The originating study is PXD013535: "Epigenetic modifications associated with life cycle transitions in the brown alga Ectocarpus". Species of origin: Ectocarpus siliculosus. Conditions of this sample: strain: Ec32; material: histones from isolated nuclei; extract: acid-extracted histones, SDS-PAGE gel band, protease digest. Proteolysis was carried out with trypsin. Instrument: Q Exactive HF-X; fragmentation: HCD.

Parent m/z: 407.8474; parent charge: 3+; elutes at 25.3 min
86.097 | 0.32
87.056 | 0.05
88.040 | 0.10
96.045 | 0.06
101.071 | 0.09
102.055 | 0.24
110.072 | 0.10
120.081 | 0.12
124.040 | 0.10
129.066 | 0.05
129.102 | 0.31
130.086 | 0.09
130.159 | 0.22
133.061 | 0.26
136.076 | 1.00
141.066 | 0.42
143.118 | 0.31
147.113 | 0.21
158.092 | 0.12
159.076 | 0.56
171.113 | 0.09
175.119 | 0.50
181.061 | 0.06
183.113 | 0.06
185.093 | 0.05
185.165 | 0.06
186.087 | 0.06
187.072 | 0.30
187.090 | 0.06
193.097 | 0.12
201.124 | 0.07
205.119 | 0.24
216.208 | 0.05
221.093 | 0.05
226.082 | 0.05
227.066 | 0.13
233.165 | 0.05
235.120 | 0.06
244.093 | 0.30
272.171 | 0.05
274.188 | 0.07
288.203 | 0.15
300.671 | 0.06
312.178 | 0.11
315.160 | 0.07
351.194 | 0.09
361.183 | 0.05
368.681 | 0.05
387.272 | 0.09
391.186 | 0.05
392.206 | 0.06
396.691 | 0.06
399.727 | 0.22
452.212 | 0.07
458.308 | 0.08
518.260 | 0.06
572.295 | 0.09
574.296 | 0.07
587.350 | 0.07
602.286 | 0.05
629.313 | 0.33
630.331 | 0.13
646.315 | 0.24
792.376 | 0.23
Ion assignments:
88.040 → Imm-D
101.071 → Imm-Q
102.055 → Imm-E
110.072 → Imm-H
136.076 → Imm-Y
158.092 → y1-NH3
159.076 → a2
175.119 → y1
187.072 → b2
205.119 → y3^2
312.178 → y2
315.160 → y5^2
392.206 → y3-NH3
396.691 → y6^2
452.212 → y7-NH3^2
572.295 → y4
629.313 → y5
792.376 → y6
Leading candidate: GEDQYGYPHR
Probability correct: 0.99
Modified residues: none; Theoretical neutral mass: 1220.5210 Da; Precursor mass error: -0.6 ppm; Backbone bonds with an ion: 7 of 9; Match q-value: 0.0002; Species: Ectocarpus siliculosus; Measured neutral mass: 1220.520 Da